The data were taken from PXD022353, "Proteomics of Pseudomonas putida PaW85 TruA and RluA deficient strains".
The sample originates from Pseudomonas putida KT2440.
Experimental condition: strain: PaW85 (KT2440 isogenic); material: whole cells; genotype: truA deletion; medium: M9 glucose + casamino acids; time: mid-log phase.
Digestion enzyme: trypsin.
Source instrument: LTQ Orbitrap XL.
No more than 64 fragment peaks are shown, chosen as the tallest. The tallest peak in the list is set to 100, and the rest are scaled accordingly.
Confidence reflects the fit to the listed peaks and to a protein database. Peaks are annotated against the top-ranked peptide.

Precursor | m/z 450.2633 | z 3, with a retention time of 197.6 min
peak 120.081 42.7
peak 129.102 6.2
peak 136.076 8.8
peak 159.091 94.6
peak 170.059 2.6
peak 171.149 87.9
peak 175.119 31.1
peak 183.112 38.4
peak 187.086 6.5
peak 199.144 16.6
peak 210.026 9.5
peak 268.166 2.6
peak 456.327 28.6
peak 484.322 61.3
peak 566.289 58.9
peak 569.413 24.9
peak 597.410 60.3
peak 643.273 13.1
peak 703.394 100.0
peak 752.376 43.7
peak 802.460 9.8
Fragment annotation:
m/z 175.12: y1 +R
m/z 566.29: y4 +DYI
m/z 752.38: y5 +W
m/z 484.32: b4
m/z 597.41: b5 +L
m/z 456.33: a4
m/z 569.41: a5
m/z 136.08: imm(Y)
m/z 159.09: imm(W)
Shortlist: {"RITLLWDYIR": "90%"}
Chemical formula: C64H101N17O15; Precursor mass error: +1.3 ppm; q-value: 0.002; Protein match: Transcriptional regulator, LysR family (PP_4668, Q88E00); Residues: 285-294; Organism: Pseudomonas putida; Observed mass: 1347.768 Da; Order taken from the database: R1-L4, D7-I9